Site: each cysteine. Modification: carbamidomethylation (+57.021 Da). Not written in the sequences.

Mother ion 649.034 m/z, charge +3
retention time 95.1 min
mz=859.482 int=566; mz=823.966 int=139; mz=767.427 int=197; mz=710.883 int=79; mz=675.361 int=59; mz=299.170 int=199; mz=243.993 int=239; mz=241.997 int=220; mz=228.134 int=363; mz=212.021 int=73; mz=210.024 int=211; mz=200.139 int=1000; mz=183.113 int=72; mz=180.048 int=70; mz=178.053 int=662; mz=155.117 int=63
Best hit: NIAIIAHVDHGKTTLVDK
Confidence: 90%
Alternatives: none close
Modified residues: none | Formula: C86H145N25O26 | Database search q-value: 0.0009 | Organism: Pseudomonas putida
Peaks accounted for: 200.139 [a2] | 228.134 [b2] | 299.170 [b3] | 675.361 [y12^2] | 710.883 [y13^2] | 767.427 [y14^2] | 823.966 [y15^2] | 859.482 [y16^2]

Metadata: Species sampled: Pseudomonas putida KT2440. Sample conditions: strain: PaW85 (KT2440 isogenic); material: whole cells; genotype: wild type; medium: M9 glucose + casamino acids; time: mid-log phase. Digestion: trypsin. Instrument: LTQ Orbitrap XL.